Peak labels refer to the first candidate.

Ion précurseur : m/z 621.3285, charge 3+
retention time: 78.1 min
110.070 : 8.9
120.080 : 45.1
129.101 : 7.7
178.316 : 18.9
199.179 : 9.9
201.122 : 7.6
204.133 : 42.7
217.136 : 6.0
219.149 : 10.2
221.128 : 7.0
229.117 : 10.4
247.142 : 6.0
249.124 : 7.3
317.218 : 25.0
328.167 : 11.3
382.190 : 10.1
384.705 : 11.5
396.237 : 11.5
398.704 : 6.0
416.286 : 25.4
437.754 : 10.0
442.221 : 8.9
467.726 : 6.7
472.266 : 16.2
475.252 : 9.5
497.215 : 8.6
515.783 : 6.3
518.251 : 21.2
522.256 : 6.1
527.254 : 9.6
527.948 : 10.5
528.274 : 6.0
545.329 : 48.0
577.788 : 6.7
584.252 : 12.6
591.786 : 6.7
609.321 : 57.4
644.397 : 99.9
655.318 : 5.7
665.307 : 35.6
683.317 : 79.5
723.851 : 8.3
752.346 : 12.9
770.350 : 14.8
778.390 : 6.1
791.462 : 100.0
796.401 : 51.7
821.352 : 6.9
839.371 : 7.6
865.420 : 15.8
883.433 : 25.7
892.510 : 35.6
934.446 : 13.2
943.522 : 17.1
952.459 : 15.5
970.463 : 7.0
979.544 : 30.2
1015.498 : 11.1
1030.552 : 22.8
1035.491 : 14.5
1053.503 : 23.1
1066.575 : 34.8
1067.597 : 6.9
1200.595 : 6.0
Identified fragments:
110.070  Imm-H
120.080  Imm-F
129.101  y1-H2O
201.122  int(LS)
204.133  y2
217.136  a2
219.149  int(FV-CO)
221.128  int(TF-CO)
229.117  int(VE)
247.142  int(FV)
249.124  int(TF)
317.218  y3
382.190  b3
396.237  y7²⁺
398.704  b7²⁺
416.286  y4
437.754  y8-H2O²⁺
442.221  b8²⁺
475.252  int(FVEV)
497.215  b4
527.254  b10-H2O²⁺
545.329  y5
584.252  b5
644.397  y6
655.318  a6
665.307  b6-H2O
683.317  b6
723.851  b13²⁺
778.390  b7-H2O
791.462  y7
796.401  b7
865.420  b8-H2O
883.433  b8
892.510  y8
952.459  b9-H2O
970.463  b9
979.544  y9
1053.503  b10-H2O
1066.575  y10
Possible identities:
1) LMHDSVLSSTFVEVIGK - very strong, 99%
Elemental formula: C83H136N20O26S
Precursor mass error: -1.0 ppm
Matched intensity: 74%
Cleavages seen: 13 of 16
Measured neutral mass: 1860.964 Da

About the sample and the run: Species in the dataset: Yarrowia lipolytica and Rhodotorula toruloides. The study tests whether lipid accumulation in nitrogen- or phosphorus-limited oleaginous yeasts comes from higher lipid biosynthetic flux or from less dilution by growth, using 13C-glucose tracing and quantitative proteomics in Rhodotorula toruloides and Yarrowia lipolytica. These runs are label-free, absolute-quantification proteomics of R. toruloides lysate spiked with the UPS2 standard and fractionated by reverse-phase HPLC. Peptides were generated by digestion with trypsin. Ions fragmented via HCD.